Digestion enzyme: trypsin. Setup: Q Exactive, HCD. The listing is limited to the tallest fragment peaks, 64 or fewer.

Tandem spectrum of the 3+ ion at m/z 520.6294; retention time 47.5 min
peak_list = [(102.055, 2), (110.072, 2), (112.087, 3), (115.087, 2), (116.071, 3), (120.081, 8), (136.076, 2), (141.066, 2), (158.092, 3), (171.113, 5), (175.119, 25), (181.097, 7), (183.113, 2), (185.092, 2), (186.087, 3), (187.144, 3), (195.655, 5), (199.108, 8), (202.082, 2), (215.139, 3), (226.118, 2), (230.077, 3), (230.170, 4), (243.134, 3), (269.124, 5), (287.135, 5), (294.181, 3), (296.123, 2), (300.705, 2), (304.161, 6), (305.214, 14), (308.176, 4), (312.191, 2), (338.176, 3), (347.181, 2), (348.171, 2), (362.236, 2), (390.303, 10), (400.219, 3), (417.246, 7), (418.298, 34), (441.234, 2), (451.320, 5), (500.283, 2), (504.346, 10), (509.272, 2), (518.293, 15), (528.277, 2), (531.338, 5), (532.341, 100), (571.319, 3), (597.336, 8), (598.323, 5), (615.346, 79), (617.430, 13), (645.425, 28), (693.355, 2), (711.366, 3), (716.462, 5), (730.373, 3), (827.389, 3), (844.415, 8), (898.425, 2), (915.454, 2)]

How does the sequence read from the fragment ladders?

The 3+ precursor ion, m/z 520.6294, has neutral mass 1558.866 Da.

In the y series, reading runs from the C-terminus and begins at water plus a proton (19.018):
y1 175.119: +156.101 = R
y2 304.161: +129.042 = E
y3 417.246: +113.085 = L/I
y4 518.293: +101.047 = T
y5 615.346: +97.053 = P
y6 730.373: +115.027 = D
y7 844.415: +114.042 = N
y8 915.454: +71.039 = A
Remainder from the last y ion to MH+: 644.42 = a stretch of undetermined residues

b series read N-terminus first; origin at a proton (1.007):
b1 418.298: +417.291 = L/I with the terminal +304.21
b2 532.341: +114.043 = N
b3 645.425: +113.084 = L/I
b4 716.462: +71.037 = A

We match the spectrum to [TMTpro]-LNLANDPTIER, calculated mass 1558.864 Da. The steps do not tell L from I, so the letters chosen there are not shown by the ladders.

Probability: 0.99
Explained peaks:
* 175.119 = y1
* 304.161 = y2
* 417.246 = y3
* 518.293 = y4
* 615.346 = y5
* 308.176 = y5²⁺
* 730.373 = y6
* 844.415 = y7
* 915.454 = y8
* 418.298 = b1
* 532.341 = b2
* 645.425 = b3
* 716.462 = b4
* 158.092 = y1-NH3
* 287.135 = y2-NH3
* 400.219 = y3-NH3
* 500.283 = y4-H2O
* 597.336 = y5-H2O
* 598.323 = y5-NH3
* 827.389 = y7-NH3
* 898.425 = y8-NH3
* 390.303 = a1
* 504.346 = a2
* 617.430 = a3
* 171.113 = int PT-CO
* 181.097 = int PT-H2O
* 186.087 = int AN
* 187.144 = int TI-CO
* 199.108 = int PT
* 202.082 = int ND-CO
* 215.139 = int TI
* 230.077 = int ND
* 243.134 = int IE
* 294.181 = int PTI-H2O
* 312.191 = int PTI
* 441.234 = int PTIE
* 102.055 = E immonium
* 112.087 = R-NH3 immonium
* 305.214 = tag ion